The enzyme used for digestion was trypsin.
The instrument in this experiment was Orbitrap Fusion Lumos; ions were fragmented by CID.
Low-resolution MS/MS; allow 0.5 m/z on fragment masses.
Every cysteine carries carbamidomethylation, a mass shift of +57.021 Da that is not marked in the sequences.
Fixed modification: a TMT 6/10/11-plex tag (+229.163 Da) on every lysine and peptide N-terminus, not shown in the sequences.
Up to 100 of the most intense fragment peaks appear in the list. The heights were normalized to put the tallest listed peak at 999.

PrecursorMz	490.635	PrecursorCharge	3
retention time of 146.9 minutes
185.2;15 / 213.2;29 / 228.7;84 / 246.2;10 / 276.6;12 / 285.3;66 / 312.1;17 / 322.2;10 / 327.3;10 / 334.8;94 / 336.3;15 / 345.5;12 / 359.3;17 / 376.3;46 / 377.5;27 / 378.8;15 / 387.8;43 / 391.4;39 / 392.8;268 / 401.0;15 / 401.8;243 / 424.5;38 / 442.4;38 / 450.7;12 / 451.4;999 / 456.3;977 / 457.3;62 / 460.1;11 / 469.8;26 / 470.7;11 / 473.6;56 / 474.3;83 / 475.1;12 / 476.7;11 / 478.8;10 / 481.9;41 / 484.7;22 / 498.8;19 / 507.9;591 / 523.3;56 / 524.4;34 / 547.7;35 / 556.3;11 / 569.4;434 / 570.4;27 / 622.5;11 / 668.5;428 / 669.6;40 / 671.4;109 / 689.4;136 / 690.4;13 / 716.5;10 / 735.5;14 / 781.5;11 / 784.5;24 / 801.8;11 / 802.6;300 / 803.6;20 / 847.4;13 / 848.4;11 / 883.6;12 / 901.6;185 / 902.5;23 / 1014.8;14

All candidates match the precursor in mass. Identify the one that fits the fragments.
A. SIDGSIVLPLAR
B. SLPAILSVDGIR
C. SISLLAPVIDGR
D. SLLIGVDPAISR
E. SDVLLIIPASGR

A
The counts of b and y ions that match are 14 for A, 2 for B, 1 for C, 1 for D and 1 for E.

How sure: very high
What each peak is: 451.4 = b7^2 | 456.3 = y4 | 507.9 = b8^2 | 569.4 = y5 | 668.5 = y6 | 802.6 = b6 | 392.8 = b6-H2O^2 | 401.8 = b6^2 | 901.6 = b7 | 689.4 = b5 | 671.4 = b5-H2O | 334.8 = y6^2 | 228.7 = y4^2 | 285.3 = y5^2 | 457.3 = y4+i | 669.6 = y6+i | 391.4 = y7^2 | 442.4 = b7-H2O^2 | 570.4 = y5+i | 784.5 = b6-H2O | 902.5 = b7+i | 484.7 = parent-H2O^3 | 803.6 = b6+i | 690.4 = b5+i